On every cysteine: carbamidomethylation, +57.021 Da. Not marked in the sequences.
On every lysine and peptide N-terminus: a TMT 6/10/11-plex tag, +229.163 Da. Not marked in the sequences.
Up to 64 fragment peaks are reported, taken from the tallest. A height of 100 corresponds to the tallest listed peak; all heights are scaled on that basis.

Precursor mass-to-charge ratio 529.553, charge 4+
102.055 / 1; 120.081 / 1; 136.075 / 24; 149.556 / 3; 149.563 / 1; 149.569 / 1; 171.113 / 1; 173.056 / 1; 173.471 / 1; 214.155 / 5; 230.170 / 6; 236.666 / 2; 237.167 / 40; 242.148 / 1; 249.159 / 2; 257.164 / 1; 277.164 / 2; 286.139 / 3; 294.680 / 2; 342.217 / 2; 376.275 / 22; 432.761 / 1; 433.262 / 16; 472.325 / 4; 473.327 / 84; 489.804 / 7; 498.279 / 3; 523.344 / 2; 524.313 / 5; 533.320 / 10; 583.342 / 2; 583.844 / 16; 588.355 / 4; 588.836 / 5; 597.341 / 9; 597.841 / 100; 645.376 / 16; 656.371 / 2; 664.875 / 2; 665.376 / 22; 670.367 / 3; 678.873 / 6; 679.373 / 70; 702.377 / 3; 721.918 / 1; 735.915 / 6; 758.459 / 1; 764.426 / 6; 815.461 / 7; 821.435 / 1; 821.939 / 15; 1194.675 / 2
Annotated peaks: 376.275 is y1+; 473.327 is y2+; 237.167 is y2++; 588.355 is y3+; 294.680 is y3++; 645.376 is y4+; 758.459 is y5+; 433.262 is b3++; 489.804 is b4++; 533.320 is b5++; 1194.675 is b6+; 597.841 is b6++; 679.373 is b7++; 735.915 is b8++; 764.426 is b9++; 821.939 is b10++; 524.313 is b5-H2O++; 588.836 is b6-H2O++; 670.367 is b7-H2O++; 171.113 is internal LG; 173.056 is internal GD; 286.139 is internal LGD; 102.055 is imm. E; 136.075 is imm. Y; 230.170 is cleaved tag
Ranked matches:
* YKDISEYLGDPK: 99%
PTMs: only the fixed ones | Chemical formula: C89[13C]12H158N17[15N]3O28 | Calculated mass: 2114.1868 Da | Bonds covered: 9 of 11 | From protein: Putative cell wall protein (CTHT_0072510, G0SFX7) | Protein positions: 84-95 | Species: Chaetomium thermophilum | Observed mass: 2114.183 Da | Order taken from the database: Y1-D3

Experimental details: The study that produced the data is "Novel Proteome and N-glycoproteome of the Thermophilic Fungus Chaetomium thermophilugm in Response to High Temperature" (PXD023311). Sample species: Thermochaetoides thermophila. Sample conditions: strain: CGMCC 3.17990; material: mycelium; medium: CCM medium; time: 3 days growth; temperature: 30, 50 and 55 °C mixed in one TMT set; fraction: 5. The proteins were cleaved with trypsin. MS2 spectra: HCD, acquired on Q Exactive Plus.